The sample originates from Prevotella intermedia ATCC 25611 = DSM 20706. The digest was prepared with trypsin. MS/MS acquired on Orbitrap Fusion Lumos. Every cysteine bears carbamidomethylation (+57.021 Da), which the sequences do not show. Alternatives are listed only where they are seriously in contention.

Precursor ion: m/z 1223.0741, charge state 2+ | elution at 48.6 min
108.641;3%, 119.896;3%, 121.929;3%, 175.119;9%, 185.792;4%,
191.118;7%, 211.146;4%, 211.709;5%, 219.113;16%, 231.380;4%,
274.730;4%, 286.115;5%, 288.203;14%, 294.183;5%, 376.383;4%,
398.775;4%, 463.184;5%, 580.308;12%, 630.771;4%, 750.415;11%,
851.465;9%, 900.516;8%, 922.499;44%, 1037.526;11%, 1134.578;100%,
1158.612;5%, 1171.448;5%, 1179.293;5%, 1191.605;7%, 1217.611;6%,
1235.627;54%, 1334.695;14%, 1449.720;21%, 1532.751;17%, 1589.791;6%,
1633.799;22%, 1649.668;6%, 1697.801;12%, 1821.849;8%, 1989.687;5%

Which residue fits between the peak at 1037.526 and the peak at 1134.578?
It works out to 97.052, which fits proline (P) (residue mass 97.053).

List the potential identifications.
1. AFLNNGMTM(ox)DVTPDATGLYELR (0.95)

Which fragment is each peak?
[(175.12, "y1"), (288.20, "y2"), (580.31, "y4"), (750.42, "y6"), (851.47, "y7"), (922.50, "y8"), (1037.53, "y9"), (1134.58, "y10"), (1235.63, "y11"), (1334.70, "y12"), (1449.72, "y13"), (1697.80, "y15"), (219.11, "b2"), (1217.61, "y11-H2O"), (1532.75, "y14-CH4SO"), (1633.80, "y15-CH4SO"), (191.12, "a2"), (286.12, "internal NNG"), (463.18, "internal TM(ox)DV")]

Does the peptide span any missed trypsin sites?
There are none.

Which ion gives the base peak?
The signal at m/z 1134.578 is annotated y10: the last 10 residues (PDATGLYELR), charge 1+.

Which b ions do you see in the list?
b2.

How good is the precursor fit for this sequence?
The calculated m/z equals 1223.0749; accordingly, the error equals -0.6 ppm.